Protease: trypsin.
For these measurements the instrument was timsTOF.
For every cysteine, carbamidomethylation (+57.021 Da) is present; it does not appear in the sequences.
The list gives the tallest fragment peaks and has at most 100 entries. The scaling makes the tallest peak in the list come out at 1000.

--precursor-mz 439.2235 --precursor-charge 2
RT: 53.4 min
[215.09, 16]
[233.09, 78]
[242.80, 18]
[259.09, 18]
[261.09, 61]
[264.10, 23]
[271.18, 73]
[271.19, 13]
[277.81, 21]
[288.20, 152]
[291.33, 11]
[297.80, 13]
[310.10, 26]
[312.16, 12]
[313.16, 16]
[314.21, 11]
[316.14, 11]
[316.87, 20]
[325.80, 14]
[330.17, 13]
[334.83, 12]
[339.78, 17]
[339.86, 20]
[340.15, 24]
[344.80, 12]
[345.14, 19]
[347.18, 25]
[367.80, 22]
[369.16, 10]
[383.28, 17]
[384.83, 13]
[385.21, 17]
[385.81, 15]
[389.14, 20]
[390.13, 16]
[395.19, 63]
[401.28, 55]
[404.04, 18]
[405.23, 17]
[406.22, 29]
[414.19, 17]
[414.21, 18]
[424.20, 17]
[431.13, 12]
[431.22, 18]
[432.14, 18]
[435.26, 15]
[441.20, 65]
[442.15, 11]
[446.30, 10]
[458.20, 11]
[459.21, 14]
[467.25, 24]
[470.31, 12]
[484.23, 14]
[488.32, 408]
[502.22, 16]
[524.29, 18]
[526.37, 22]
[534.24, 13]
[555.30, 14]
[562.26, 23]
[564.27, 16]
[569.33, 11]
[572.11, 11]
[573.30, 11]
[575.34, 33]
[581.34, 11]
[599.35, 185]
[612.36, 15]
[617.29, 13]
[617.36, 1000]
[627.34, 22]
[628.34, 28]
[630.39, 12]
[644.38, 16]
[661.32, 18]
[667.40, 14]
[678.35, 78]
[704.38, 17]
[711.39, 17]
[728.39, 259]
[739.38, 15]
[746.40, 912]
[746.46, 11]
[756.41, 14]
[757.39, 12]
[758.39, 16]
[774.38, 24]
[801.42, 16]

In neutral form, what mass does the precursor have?
Applying (m/z − 1.00728) × 2 yields 876.432 Da.

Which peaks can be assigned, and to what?
y2 288.20, y3 401.28, y4 488.32, y5 617.36, y6 746.40, b2 261.09, b3 390.13, y2-NH3 271.18, y4-H2O 470.31, y5-H2O 599.35, y6-H2O 728.39, a2 233.09, internal-EE 259.09, internal-SII 314.21, internal-EESI 459.21

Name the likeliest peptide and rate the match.
MEESIIR, secure, 98%

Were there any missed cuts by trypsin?
The peptide contains none.

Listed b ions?
b2 and b3.

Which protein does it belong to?
Major vault protein (MVP, Q3SYU9), residues 3 to 9.

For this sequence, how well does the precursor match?
Calculated m/z: 439.2260; error: -5.8 ppm.